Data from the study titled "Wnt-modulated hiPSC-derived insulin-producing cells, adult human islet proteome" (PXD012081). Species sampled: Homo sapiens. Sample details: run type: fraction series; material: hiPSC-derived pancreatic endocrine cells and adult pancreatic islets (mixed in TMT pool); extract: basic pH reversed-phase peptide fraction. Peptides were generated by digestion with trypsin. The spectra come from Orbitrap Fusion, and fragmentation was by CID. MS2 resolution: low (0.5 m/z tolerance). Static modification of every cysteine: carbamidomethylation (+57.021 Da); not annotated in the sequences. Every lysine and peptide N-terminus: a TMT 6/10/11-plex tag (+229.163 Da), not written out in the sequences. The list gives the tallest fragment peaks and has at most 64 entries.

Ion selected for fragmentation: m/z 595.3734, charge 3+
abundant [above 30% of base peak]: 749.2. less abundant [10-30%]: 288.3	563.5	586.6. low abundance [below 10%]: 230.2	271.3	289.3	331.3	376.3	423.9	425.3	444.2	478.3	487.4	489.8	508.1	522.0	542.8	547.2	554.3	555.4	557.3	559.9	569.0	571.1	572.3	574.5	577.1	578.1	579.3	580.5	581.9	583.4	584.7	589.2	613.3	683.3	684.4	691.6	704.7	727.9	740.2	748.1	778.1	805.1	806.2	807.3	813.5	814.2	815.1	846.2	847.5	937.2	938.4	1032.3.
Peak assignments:
m/z 749.2: b9++
m/z 288.3: y2
m/z 586.6: b6++
m/z 691.6: b8++
m/z 740.2: b9-H2O++
m/z 522.0: b5++
m/z 613.3: y5
Match: TIIQKEPIDLR (confidence 99%)
Modified residues: only the fixed ones
Protein match: Neural cell adhesion molecule L1 (L1CAM, P32004)
Location: 218-228
Protein's organism: Homo sapiens
Order taken from the database: T1-K5, P7-I8, L10-R11